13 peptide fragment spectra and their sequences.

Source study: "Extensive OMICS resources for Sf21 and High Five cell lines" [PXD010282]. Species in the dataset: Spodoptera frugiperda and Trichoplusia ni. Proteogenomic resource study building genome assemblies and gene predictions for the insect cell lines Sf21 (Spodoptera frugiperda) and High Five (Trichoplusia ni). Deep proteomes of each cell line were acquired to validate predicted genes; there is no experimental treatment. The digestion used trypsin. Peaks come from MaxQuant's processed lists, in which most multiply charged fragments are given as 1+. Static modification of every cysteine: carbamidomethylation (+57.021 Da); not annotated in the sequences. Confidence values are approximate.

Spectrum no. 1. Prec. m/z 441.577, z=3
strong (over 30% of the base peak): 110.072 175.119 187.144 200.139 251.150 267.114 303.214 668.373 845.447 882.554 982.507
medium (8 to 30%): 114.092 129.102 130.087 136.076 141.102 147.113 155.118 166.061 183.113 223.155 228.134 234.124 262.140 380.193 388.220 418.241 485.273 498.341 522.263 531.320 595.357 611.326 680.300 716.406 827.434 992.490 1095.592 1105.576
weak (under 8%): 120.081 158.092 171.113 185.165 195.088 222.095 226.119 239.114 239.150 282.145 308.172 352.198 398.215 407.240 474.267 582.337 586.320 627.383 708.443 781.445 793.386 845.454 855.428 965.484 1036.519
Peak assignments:
m/z 175.119: y1
m/z 303.214: y2
m/z 418.241: y3
m/z 531.320: y4
m/z 716.406: y6
m/z 845.447: y7
m/z 982.507: y8
m/z 1095.592: y9
m/z 228.134: b2
m/z 158.092: y1-NH3
m/z 827.434: y7-H2O
m/z 965.484: y8-NH3
m/z 200.139: a2
m/z 223.155: int(LH-CO)
m/z 251.150: int(LH)
m/z 380.193: int(LHE)
m/z 485.273: int(QLDK)
m/z 110.072: imm(H)
Call: NILHEGQLDKR (very high)
PTMs: none | Bond coverage: 8 of 10

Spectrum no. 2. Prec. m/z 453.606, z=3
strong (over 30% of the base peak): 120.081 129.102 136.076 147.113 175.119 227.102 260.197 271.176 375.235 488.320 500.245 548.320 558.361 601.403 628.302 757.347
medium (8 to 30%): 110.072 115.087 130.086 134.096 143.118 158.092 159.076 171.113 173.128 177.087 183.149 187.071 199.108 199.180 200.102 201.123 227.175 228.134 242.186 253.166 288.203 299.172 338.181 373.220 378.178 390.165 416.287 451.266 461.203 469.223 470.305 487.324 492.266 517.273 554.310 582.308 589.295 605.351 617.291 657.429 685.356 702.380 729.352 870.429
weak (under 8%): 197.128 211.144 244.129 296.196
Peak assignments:
m/z 147.113: y1
m/z 260.197: y2
m/z 416.287: y4
m/z 487.324: y5
m/z 558.361: y6
m/z 657.429: y7
m/z 242.186: b2
m/z 702.380: b6
m/z 129.102: y1-H2O
m/z 130.086: y1-NH3
m/z 685.356: b6-NH3
m/z 492.266: b10-NH3^2
m/z 200.102: int(AAG)
m/z 228.134: int(AGV)
m/z 299.172: int(VAAG)
m/z 390.165: int(PEY)
m/z 461.203: int(PEYA)
m/z 136.076: imm(Y)
Call: LKPEYAVAAGVLK (very high)
PTMs: none | Bond coverage: 7 of 12

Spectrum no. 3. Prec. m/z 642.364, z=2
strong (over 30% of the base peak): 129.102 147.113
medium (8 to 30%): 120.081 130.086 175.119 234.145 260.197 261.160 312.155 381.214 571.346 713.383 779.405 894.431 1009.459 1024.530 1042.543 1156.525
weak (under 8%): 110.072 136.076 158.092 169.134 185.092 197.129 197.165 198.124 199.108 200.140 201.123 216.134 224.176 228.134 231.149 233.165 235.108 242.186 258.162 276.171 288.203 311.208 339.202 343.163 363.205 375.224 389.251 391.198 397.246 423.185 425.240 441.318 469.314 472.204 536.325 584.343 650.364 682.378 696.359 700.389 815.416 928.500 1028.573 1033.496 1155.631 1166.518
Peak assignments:
m/z 147.113: y1
m/z 260.197: y2
m/z 375.224: y3
m/z 571.346: y5
m/z 700.389: y6
m/z 815.416: y7
m/z 928.500: y8
m/z 1042.543: y9
m/z 1155.631: y10
m/z 242.186: b2
m/z 469.314: b4
m/z 584.343: b5
m/z 713.383: b6
m/z 1024.530: b9
m/z 129.102: y1-H2O
m/z 130.086: y1-NH3
m/z 682.378: y6-H2O
m/z 224.176: b2-H2O
m/z 339.202: b3-NH3
m/z 696.359: b6-NH3
m/z 441.318: a4
m/z 312.155: int(PVD)
m/z 343.163: int(NLD)
m/z 425.240: int(PVDI)
m/z 472.204: int(NLDE)
Call: KLNLDEPVDIK (very high)
PTMs: none | Bond coverage: 9 of 10

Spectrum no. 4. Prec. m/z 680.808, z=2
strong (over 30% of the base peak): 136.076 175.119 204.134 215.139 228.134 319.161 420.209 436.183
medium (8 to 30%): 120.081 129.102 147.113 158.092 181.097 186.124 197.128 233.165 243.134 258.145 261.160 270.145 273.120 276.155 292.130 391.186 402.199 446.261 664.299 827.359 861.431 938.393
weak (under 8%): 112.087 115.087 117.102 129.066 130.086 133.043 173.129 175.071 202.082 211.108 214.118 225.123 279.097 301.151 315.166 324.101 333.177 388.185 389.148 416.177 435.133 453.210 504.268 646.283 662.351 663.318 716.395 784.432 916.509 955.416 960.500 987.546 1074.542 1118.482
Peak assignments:
m/z 147.113: y1
m/z 276.155: y2
m/z 391.186: y3
m/z 504.268: y4
m/z 664.299: y5
m/z 827.359: y6
m/z 955.416: y7
m/z 1118.482: y8
m/z 243.134: b2
m/z 129.102: y1-H2O
m/z 130.086: y1-NH3
m/z 258.145: y2-H2O
m/z 646.283: y5-H2O
m/z 938.393: y7-NH3
m/z 225.123: b2-H2O
m/z 388.185: b3-H2O
m/z 215.139: a2
m/z 389.148: int(CLD)
m/z 133.043: imm(C(cam))
m/z 136.076: imm(Y)
Call: ELYQYCLDEK (very high)
PTMs: only the fixed ones | Bond coverage: 8 of 9 | Organism: Spodoptera frugiperda

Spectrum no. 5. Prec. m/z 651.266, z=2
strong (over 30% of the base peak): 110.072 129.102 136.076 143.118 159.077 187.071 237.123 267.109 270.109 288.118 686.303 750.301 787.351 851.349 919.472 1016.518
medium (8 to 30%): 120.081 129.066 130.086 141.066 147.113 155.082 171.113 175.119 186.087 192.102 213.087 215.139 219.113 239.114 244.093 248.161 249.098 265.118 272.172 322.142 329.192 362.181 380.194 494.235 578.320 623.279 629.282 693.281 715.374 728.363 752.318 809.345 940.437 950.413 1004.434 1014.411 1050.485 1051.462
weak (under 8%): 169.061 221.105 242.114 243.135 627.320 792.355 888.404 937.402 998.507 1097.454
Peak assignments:
m/z 175.119: y1
m/z 272.172: y2
m/z 329.192: y3
m/z 693.281: y6
m/z 750.301: y7
m/z 851.349: y8
m/z 1014.411: y9
m/z 187.071: b2
m/z 288.118: b3
m/z 629.282: y6-CH4SO
m/z 686.303: y7-CH4SO
m/z 787.351: y8-CH4SO
m/z 950.413: y9-CH4SO
m/z 1051.462: y10-CH4SO
m/z 1097.454: y10-H2O
m/z 169.061: b2-H2O
m/z 270.109: b3-H2O
m/z 159.077: a2
m/z 322.142: int(YTG)
m/z 136.076: imm(Y)
Call: GETYTGGCM[Oxidation]GPR (very high)
PTMs: oxidation on M9 | Bond coverage: 8 of 11

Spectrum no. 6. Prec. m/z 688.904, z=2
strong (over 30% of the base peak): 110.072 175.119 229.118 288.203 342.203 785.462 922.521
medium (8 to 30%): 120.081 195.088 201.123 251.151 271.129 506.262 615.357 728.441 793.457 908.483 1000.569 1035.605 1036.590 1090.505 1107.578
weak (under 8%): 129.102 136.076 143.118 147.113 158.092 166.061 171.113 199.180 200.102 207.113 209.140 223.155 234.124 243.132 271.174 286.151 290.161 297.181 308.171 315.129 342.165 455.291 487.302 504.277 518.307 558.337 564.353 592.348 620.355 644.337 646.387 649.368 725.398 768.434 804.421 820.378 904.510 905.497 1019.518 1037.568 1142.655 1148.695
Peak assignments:
m/z 175.119: y1
m/z 487.302: y4
m/z 558.337: y5
m/z 615.357: y6
m/z 728.441: y7
m/z 785.462: y8
m/z 922.521: y9
m/z 1035.605: y10
m/z 518.307: y10^2
m/z 1148.695: y11
m/z 229.118: b2
m/z 342.203: b3
m/z 455.291: b4
m/z 592.348: b5
m/z 649.368: b6
m/z 158.092: y1-NH3
m/z 286.151: y2-NH3
m/z 768.434: y8-NH3
m/z 905.497: y9-NH3
m/z 201.123: a2
m/z 564.353: a5
m/z 143.118: int(GL-CO)
m/z 171.113: int(GL)
m/z 195.088: int(HG)
m/z 200.102: int(GAA)
m/z 223.155: int(LH-CO)
m/z 251.151: int(LH)
m/z 308.171: int(LHG)
m/z 110.072: imm(H)
Call: DIILHGLGAAIQR (very high)
PTMs: none | Bond coverage: 9 of 12 | Organism: Spodoptera frugiperda

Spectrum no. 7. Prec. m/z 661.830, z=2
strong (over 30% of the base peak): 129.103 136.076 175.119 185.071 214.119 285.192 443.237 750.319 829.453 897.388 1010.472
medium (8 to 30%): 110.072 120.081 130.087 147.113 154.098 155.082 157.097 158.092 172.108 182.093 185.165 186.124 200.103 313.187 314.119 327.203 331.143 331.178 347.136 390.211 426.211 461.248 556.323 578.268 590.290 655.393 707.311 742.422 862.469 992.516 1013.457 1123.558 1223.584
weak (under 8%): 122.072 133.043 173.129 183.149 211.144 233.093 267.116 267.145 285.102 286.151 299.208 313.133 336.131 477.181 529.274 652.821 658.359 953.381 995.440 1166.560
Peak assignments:
m/z 175.119: y1
m/z 390.211: y3
m/z 461.248: y4
m/z 590.290: y5
m/z 750.319: y6
m/z 897.388: y7
m/z 1010.472: y8
m/z 1166.560: y10
m/z 1223.584: y11
m/z 157.097: b2
m/z 214.119: b3
m/z 313.187: b4
m/z 158.092: y1-NH3
m/z 286.151: y2-NH3
m/z 443.237: y4-H2O
m/z 129.103: a2
m/z 186.124: a3
m/z 285.192: a4
m/z 652.821: p-H2O^2
m/z 327.203: int(GGVI)
m/z 120.081: imm(F)
m/z 133.043: imm(C(cam))
Call: VGGVIFCEASQR (very high)
PTMs: only the fixed ones | Bond coverage: 10 of 11

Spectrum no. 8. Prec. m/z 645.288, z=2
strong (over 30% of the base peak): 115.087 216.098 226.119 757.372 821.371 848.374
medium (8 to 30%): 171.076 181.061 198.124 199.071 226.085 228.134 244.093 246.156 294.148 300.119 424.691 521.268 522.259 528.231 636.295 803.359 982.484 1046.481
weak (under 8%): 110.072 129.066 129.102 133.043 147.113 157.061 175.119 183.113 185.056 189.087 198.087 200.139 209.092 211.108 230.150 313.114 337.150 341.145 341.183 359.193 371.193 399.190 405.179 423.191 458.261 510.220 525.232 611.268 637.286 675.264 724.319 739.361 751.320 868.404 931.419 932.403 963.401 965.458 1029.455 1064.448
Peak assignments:
m/z 147.113: y1
m/z 294.148: y2
m/z 423.191: y3
m/z 522.259: y4
m/z 637.286: y5
m/z 724.319: y6
m/z 821.371: y7
m/z 1046.481: y9
m/z 244.093: b2
m/z 341.145: b3
m/z 129.102: y1-H2O
m/z 230.150: y2-CH4SO
m/z 359.193: y3-CH4SO
m/z 405.179: y3-H2O
m/z 458.261: y4-CH4SO
m/z 757.372: y7-CH4SO
m/z 803.359: y7-H2O
m/z 931.419: y8-H2O
m/z 932.403: y8-NH3
m/z 982.484: y9-CH4SO
m/z 1029.455: y9-NH3
m/z 226.085: b2-H2O
m/z 216.098: a2
m/z 300.119: int(PSD)
m/z 399.190: int(PSDV)
m/z 525.232: int(PQPSD)
m/z 528.231: int(PSDVE)
m/z 675.264: int(PSDVEM[Oxidation])
Call: NEPQPSDVEM[Oxidation]K (very high)
PTMs: oxidation on M10 | Bond coverage: 9 of 10

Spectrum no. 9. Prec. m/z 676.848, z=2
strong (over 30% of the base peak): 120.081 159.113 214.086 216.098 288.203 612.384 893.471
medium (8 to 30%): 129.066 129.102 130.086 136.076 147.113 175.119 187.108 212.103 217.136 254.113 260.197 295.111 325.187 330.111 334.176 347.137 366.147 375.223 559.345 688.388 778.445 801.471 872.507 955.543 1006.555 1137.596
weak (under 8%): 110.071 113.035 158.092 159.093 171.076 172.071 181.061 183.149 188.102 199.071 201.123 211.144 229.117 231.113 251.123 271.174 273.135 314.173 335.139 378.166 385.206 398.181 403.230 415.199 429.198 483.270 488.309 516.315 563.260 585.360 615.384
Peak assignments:
m/z 175.119: y1
m/z 288.203: y2
m/z 403.230: y3
m/z 516.315: y4
m/z 615.384: y5
m/z 778.445: y6
m/z 893.471: y7
m/z 1006.555: y8
m/z 1137.596: y9
m/z 216.098: b2
m/z 347.137: b3
m/z 158.092: y1-NH3
m/z 271.174: y2-NH3
m/z 199.071: b2-NH3
m/z 330.111: b3-NH3
m/z 188.102: a2
m/z 201.123: int(ID-CO)
m/z 229.117: int(ID)
m/z 378.166: int(DYV)
m/z 136.076: imm(Y)
Call: TNMIDYVIDIR (very high)
PTMs: none | Bond coverage: 9 of 10

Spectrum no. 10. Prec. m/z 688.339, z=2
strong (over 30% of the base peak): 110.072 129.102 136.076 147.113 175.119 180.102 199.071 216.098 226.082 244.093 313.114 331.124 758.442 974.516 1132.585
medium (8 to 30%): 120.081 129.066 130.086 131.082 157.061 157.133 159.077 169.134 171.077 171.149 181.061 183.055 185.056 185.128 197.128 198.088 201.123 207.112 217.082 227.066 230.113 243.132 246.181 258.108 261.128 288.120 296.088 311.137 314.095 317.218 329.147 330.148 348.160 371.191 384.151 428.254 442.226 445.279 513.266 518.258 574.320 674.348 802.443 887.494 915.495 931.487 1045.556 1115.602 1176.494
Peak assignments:
m/z 147.113: y1
m/z 246.181: y2
m/z 317.218: y3
m/z 445.279: y4
m/z 574.320: y5
m/z 758.442: y7
m/z 974.516: y9
m/z 1045.556: y10
m/z 1132.585: y11
m/z 244.093: b2
m/z 331.124: b3
m/z 129.102: y1-H2O
m/z 130.086: y1-NH3
m/z 428.254: y4-NH3
m/z 226.082: b2-H2O
m/z 227.066: b2-NH3
m/z 313.114: b3-H2O
m/z 314.095: b3-NH3
m/z 384.151: b4-H2O
m/z 216.098: a2
m/z 131.082: int(SA-CO)
m/z 157.133: int(AL-CO)
m/z 159.077: int(SA)
m/z 185.128: int(AL)
m/z 199.071: int(ES-H2O)
m/z 217.082: int(ES)
m/z 230.113: int(EQ-CO)
m/z 243.132: int(LE)
m/z 258.108: int(EQ)
m/z 288.120: int(ESA)
m/z 311.137: int(EQA-H2O)
m/z 329.147: int(EQA)
m/z 371.191: int(LEQ)
m/z 442.226: int(ALEQ)
Call: NESASEALEQAVK (very high)
PTMs: none | Bond coverage: 9 of 12

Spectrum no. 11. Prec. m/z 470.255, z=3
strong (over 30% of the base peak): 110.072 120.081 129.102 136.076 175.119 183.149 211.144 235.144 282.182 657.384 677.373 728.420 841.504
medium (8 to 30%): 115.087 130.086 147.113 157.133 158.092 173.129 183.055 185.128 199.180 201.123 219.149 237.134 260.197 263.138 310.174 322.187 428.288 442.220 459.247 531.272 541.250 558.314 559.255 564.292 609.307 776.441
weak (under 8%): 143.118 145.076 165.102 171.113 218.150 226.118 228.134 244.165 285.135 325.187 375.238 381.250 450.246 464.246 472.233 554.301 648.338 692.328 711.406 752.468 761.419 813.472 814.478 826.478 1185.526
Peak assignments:
m/z 147.113: y1
m/z 260.197: y2
m/z 728.420: y8
m/z 841.504: y9
m/z 129.102: y1-H2O
m/z 130.086: y1-NH3
m/z 711.406: y8-NH3
m/z 464.246: p-H2O^3
m/z 228.134: int(IGG)
m/z 136.076: imm(Y)
Call: KYM[Oxidation]EIGGGSPILK (high)
PTMs: oxidation on M3 | Bond coverage: 4 of 12

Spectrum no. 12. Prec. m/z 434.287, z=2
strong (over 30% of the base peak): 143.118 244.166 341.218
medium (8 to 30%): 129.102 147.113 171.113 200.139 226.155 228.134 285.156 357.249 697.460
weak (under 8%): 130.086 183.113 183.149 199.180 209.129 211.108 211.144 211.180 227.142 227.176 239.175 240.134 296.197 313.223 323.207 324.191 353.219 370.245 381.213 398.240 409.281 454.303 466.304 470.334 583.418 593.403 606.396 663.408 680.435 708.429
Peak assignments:
m/z 147.113: y1
m/z 244.166: y2
m/z 357.249: y3
m/z 470.334: y4
m/z 583.418: y5
m/z 697.460: y6
m/z 171.113: b2
m/z 285.156: b3
m/z 398.240: b4
m/z 129.102: y1-H2O
m/z 130.086: y1-NH3
m/z 226.155: y2-H2O
m/z 680.435: y6-NH3
m/z 381.213: b4-NH3
m/z 606.396: b6-H2O
m/z 143.118: a2
m/z 370.245: a4
m/z 183.149: int(LP-CO)
m/z 199.180: int(LL-CO)
m/z 200.139: int(LN-CO)
m/z 211.144: int(LP)
m/z 227.176: int(LL)
m/z 228.134: int(LN)
m/z 341.218: int(LNL)
m/z 454.303: int(LNLL)
Call: GLNLLLPK (very high)
PTMs: none | Bond coverage: 6 of 7 | Organism: Spodoptera frugiperda

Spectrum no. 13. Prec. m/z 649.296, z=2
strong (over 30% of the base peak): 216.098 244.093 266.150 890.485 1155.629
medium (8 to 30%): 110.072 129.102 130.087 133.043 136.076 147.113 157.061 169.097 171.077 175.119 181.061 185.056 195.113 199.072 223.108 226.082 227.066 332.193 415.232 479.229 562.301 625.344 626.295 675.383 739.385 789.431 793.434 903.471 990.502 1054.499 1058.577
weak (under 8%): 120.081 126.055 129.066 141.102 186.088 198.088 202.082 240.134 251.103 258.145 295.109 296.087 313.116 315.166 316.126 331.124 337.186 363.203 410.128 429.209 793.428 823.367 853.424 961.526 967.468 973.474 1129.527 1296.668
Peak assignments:
m/z 147.113: y1
m/z 332.193: y3
m/z 479.229: y4
m/z 626.295: y5
m/z 739.385: y6
m/z 853.424: y7
m/z 967.468: y8
m/z 1054.499: y9
m/z 244.093: b2
m/z 331.124: b3
m/z 129.102: y1-H2O
m/z 130.087: y1-NH3
m/z 258.145: y2-NH3
m/z 315.166: y3-NH3
m/z 415.232: y4-CH4SO
m/z 562.301: y5-CH4SO
m/z 675.383: y6-CH4SO
m/z 789.431: y7-CH4SO
m/z 903.471: y8-CH4SO
m/z 990.502: y9-CH4SO
m/z 226.082: b2-H2O
m/z 227.066: b2-NH3
m/z 313.116: b3-H2O
m/z 216.098: a2
m/z 316.126: int(SNN)
m/z 429.209: int(SNNL)
m/z 120.081: imm(F)
Call: NESNNLFM[Oxidation]GQK (very high)
PTMs: oxidation on M8 | Bond coverage: 8 of 10